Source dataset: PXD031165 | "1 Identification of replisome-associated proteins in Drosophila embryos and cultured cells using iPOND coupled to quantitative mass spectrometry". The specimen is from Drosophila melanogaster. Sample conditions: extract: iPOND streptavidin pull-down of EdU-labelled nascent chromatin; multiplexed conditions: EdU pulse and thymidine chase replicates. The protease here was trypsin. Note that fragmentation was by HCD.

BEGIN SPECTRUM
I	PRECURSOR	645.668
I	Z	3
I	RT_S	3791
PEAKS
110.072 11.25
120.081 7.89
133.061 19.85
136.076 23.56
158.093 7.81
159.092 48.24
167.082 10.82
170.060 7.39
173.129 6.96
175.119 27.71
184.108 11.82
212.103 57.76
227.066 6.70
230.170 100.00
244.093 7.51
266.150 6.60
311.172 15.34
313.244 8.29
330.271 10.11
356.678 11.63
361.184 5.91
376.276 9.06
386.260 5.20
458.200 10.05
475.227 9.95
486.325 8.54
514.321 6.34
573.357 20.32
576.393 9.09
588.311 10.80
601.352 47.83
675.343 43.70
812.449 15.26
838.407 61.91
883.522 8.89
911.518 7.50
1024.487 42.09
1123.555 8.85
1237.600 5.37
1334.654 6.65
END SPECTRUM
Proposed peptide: DQK[TMT6plex]PNVWYSLNGER
Certainty: 99%
Molecular formula: C83[13C]4H132N23[15N]O26
Matched intensity: 83%
Protein: Eukaryotic translation initiation factor 3 subunit I (eIF3i, O02195)
Position in protein: 31-44
Organism: Drosophila melanogaster
Neutral mass: 1933.982 Da
Order not fixed by the main ion series: D1-Q2, G12-E13
Fragment ions: 175.12 is y1 +R, 361.18 is y3 +GE, 475.23 is y4 +N, 588.31 is y5 +L, 675.34 is y6 +S, 838.41 is y7 +Y, 1024.49 is y8 +W, 1123.56 is y9 +V, 1237.60 is y10 +N, 1334.65 is y11 +P, 244.09 is b2 +DQ, 601.35 is b3 +K[TMT6plex], 812.45 is b5 +PN, 911.52 is b6 +V, 158.09 is y1-NH3, 458.20 is y4-NH3, 227.07 is b2-NH3, 573.36 is a3, 883.52 is a6, 184.11 is int(PN-CO), 212.10 is int(PN), 311.17 is int(PNV), 486.33 is int(QK[TMT6plex]), 136.08 is immonium Y, 159.09 is immonium W, 230.17 is cleaved tag